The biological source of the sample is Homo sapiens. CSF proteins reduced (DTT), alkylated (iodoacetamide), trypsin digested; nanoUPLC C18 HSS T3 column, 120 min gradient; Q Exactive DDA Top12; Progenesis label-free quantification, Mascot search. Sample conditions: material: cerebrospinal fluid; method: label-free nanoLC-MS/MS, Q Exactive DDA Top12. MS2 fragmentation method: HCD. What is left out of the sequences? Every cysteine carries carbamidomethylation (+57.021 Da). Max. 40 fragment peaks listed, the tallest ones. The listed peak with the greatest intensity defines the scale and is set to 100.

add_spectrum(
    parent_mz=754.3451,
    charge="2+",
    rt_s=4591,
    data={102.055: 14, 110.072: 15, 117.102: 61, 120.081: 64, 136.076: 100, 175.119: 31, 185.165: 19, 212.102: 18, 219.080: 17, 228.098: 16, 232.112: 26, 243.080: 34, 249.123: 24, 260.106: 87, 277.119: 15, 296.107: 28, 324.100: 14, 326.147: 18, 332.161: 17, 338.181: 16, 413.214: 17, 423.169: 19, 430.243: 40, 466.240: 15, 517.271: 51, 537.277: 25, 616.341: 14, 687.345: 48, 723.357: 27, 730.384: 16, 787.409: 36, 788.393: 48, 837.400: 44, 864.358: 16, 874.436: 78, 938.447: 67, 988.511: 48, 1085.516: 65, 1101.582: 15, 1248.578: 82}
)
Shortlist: {"VCYFTNWAQYR": 0.99}
Chemical formula: C70H94N18O18S
Theoretical neutral mass: 1506.6714 Da
Intensity explained: 52%
Protein's organism: Homo sapiens
Fragment ions:
mz,ion
120.081,immonium F
136.076,immonium Y
175.119,y1
232.112,a2
249.123,internal-FT
260.106,b2
296.107,internal-CY-28
324.100,internal-CY
338.181,y2
423.169,b3
466.240,y3
537.277,y4
723.357,y5
837.400,y6
938.447,y7
1085.516,y8
1248.578,y9